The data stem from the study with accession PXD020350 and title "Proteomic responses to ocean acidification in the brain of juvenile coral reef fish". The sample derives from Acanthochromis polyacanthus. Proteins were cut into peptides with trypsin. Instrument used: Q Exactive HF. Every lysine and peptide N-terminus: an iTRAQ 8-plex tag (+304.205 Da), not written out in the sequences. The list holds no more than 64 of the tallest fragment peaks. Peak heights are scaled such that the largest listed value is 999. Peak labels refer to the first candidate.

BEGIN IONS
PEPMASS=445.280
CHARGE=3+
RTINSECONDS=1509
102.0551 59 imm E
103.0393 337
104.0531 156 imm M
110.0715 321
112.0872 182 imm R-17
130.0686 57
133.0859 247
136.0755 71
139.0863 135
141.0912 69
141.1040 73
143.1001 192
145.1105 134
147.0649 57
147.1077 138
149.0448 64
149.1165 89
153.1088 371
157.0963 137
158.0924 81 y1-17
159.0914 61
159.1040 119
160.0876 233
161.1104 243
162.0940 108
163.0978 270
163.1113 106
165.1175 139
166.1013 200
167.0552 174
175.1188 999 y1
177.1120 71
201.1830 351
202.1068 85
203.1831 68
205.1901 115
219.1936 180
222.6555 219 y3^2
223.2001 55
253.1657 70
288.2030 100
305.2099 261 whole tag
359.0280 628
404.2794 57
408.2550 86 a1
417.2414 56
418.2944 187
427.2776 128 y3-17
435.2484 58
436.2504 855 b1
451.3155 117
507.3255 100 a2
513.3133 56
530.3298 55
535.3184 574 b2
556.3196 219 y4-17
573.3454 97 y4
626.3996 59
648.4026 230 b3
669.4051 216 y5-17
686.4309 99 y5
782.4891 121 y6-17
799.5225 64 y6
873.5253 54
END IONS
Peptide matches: {"MVLLELRR": "99%"}
PTMs: only the fixed ones | Chemical formula: C52[13C]7H108N17[15N]O14S | Calculated mass: 1332.8218 Da | Intensity explained: 42% | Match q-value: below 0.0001 | Measured neutral mass: 1332.818 Da | Stretches of unproven order: L6-R7